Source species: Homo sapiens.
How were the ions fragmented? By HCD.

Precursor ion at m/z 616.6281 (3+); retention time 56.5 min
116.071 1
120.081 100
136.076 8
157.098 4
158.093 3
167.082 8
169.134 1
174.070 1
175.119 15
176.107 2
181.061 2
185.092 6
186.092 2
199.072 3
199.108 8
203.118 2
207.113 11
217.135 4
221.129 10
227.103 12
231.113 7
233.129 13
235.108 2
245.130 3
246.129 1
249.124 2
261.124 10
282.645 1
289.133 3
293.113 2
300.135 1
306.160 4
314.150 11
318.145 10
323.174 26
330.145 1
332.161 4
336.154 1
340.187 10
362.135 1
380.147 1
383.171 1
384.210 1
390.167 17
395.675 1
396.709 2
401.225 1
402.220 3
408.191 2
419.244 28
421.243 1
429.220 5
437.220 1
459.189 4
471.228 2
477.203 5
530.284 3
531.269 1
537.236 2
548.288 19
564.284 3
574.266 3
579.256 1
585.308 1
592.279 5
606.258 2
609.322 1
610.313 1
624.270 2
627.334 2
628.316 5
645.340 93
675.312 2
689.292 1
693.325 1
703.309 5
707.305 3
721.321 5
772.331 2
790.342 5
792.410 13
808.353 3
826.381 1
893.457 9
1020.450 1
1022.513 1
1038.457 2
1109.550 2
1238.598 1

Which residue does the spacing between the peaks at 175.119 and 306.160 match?
The peaks are 131.041 apart, matching methionine (M) with residue mass 131.040.

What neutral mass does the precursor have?
1846.862 Da, found by subtracting 1.00728 from the m/z and multiplying the difference by 3.

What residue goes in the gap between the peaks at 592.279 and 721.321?
For a gap of 129.042, the match is glutamate (E), with residue mass 129.043.

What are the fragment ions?
ion	m/z
y1	175.119
y2	306.160
y3	419.244
y4	548.288
y5	645.340
y5 2+	323.174
y6	792.410
y6 2+	396.709
y7	893.457
y9 2+	564.284
b2	185.092
b3	332.161
b5	592.279
b6	721.321
b7	808.353
y1-NH3	158.093
y2-NH3	289.133
y3-NH3	402.220
y5-H2O	627.334
y5-NH3	628.316
y8-H2O	1022.513
y9-H2O	1109.550
y10-H2O	1238.598
b2-H2O	167.082
b3-H2O	314.150
b5-H2O	574.266
b6-H2O	703.309
b7-H2O	790.342
b9-H2O	1038.457
a2	157.098
a6	693.325
PE-CO internal	199.108
SF-CO internal	207.113
FP-CO internal	217.135
FT-CO internal	221.129
PE internal	227.103
FT-H2O internal	231.113
PY-CO internal	233.129
SF internal	235.108
FP internal	245.130
FT internal	249.124
PY internal	261.124
YE internal	293.113
SFT-H2O internal	318.145
SFT internal	336.154
PEL internal	340.187
YES-H2O internal	362.135
YES internal	380.147
PYE internal	390.167
FPY internal	408.191
PELM internal	471.228
PYES internal	477.203
FPYE internal	537.236
PYESF internal	624.270
imm. F	120.081
imm. Y	136.076

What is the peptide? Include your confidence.
PSFPYESFTFPELMR - 99%

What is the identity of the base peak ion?
mz=120.081; ion=imm. F; description=the immonium ion of phenylalanine